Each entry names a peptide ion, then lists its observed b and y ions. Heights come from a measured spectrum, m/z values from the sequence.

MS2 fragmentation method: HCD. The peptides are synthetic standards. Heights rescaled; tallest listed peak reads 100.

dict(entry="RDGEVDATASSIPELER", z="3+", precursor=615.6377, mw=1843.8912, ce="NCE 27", msms=[(175.12,3,"y1"),(304.16,1,"y2"),(322.17,20,"y5++"),(336.65,1,"b6++"),(372.17,3,"b7++"),(378.72,2,"y6++"),(417.25,4,"y3"),(422.69,10,"b8++"),(458.20,7,"b4"),(458.21,7,"b9++"),(501.73,2,"b10++"),(546.29,3,"y4"),(557.27,3,"b5"),(643.34,100,"y5"),(672.29,9,"b6"),(743.33,12,"b7"),(756.43,8,"y6"),(843.46,11,"y7"),(844.38,9,"b8"),(915.42,7,"b9"),(930.49,19,"y8"),(1001.53,5,"y9"),(1002.45,1,"b10"),(1089.48,8,"b11"),(1102.57,1,"y10"),(1202.56,5,"b12")])

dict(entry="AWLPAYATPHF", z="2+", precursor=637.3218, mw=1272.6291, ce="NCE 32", msms=[(166.09,6,"y1"),(258.12,100,"b2"),(303.15,14,"y2"),(371.21,5,"b3"),(400.20,56,"y3"),(452.22,27,"y8++"),(501.25,6,"y4"),(508.76,3,"y9++"),(572.28,7,"y5"),(702.36,1,"b6"),(735.35,16,"y6"),(806.38,13,"y7"),(903.44,58,"y8"),(1016.52,8,"y9")])

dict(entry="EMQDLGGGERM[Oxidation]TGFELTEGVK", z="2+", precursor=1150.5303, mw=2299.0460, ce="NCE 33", msms=[(147.11,51,"y1"),(246.18,9,"y2"),(303.20,100,"y3"),(432.25,43,"y4"),(504.18,26,"b4"),(533.29,55,"y5"),(646.38,29,"y6"),(775.42,10,"y7"),(827.85,10,"b15++"),(898.95,47,"y17++"),(979.51,14,"y9"),(1020.49,8,"y19++"),(1080.56,8,"y10")])

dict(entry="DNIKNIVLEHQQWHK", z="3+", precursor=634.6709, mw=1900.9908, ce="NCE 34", msms=[(147.11,33,"y1"),(230.08,100,"b2"),(284.17,25,"y2"),(293.15,1,"b5++"),(343.16,10,"b3"),(399.23,2,"b7++"),(432.22,18,"y6++"),(470.25,9,"y3"),(471.26,6,"b4"),(496.74,3,"y7++"),(553.28,8,"y8++"),(585.30,13,"b5"),(588.82,5,"b10++"),(598.31,7,"y4"),(602.81,10,"y9++"),(652.85,6,"b11++"),(659.36,6,"y10++"),(698.38,18,"b6"),(716.38,19,"y11++"),(716.88,18,"b12++"),(726.37,10,"y5"),(780.43,21,"y12++"),(797.45,6,"b7"),(809.92,2,"b13++"),(836.97,3,"y13++"),(863.43,14,"y6"),(878.45,2,"b14++"),(910.54,1,"b8"),(992.47,8,"y7"),(1039.58,2,"b9"),(1105.55,9,"y8"),(1176.64,1,"b10"),(1204.62,4,"y9")])

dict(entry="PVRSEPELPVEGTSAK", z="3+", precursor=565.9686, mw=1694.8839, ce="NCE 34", msms=[(147.11,8,"y1"),(197.13,10,"b2"),(218.15,3,"y2"),(285.16,5,"b5++"),(305.18,5,"y3"),(333.68,21,"b6++"),(346.18,1,"y7++"),(353.23,2,"b3"),(394.71,49,"y8++"),(398.20,24,"b7++"),(406.23,3,"y4"),(440.26,1,"b4"),(451.25,2,"y9++"),(454.75,7,"b8++"),(463.25,18,"y5"),(503.27,3,"b9++"),(569.30,26,"b5"),(592.29,37,"y6"),(645.84,1,"b12++"),(666.36,3,"b6"),(691.36,25,"y7"),(750.39,1,"y14++"),(788.41,70,"y8"),(795.40,100,"b7"),(901.50,3,"y9"),(908.48,29,"b8"),(1030.54,1,"y10"),(1104.60,1,"b10")])

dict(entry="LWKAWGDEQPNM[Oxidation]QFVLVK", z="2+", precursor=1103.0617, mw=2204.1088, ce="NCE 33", msms=[(147.11,24,"y1"),(246.18,24,"y2"),(300.17,62,"b2"),(359.27,33,"y3"),(428.27,16,"b3"),(458.33,19,"y4"),(499.30,100,"b4"),(605.40,16,"y5"),(685.38,25,"b5"),(733.46,11,"y6"),(736.84,5,"b12++"),(742.40,8,"b6"),(800.86,5,"b13++"),(857.43,13,"b7"),(874.40,11,"b14++"),(880.50,3,"y7"),(923.93,3,"b15++"),(953.48,16,"y16++"),(986.47,8,"b8"),(994.54,2,"y8"),(1046.52,4,"y17++"),(1091.59,46,"y9"),(1114.53,27,"b9"),(1211.58,3,"b10"),(1219.65,4,"y10"),(1325.63,3,"b11"),(1348.69,9,"y11"),(1463.72,5,"y12"),(1520.74,24,"y13"),(1600.72,4,"b13"),(1706.82,16,"y14"),(1777.86,12,"y15"),(1905.95,2,"y16")])